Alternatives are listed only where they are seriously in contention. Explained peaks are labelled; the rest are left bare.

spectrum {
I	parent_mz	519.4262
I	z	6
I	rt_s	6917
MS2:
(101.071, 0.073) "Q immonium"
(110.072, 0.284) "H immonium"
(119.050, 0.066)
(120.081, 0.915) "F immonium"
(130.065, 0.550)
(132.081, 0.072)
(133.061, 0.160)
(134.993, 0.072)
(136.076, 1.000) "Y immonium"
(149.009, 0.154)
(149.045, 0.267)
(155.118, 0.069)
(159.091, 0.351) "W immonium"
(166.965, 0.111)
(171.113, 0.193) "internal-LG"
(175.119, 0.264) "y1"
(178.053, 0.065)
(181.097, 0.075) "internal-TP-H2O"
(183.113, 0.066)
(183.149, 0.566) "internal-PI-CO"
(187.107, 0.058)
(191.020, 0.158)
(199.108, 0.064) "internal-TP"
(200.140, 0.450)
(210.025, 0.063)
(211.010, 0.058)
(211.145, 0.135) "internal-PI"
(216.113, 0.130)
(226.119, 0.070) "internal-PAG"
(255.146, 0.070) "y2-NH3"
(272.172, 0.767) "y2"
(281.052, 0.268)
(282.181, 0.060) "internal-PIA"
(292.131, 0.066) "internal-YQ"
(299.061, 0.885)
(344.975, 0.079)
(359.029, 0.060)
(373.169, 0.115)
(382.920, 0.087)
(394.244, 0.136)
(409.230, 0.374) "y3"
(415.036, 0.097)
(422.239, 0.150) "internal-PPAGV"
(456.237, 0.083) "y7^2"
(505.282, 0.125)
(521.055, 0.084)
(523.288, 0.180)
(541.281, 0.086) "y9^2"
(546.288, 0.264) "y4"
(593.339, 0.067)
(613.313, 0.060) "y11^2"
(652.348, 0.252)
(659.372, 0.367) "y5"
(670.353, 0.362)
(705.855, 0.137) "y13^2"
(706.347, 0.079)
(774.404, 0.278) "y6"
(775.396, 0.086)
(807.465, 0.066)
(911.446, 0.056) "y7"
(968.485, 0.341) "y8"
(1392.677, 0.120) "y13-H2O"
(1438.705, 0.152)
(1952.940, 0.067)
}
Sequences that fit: {"(me2)-TPPAGVFYQGWSATPIANGSLGHDIHHPR": "40%", "none of these": "60%"}

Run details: The enzyme used for digestion was trypsin. The spectra were recorded on Q Exactive HF.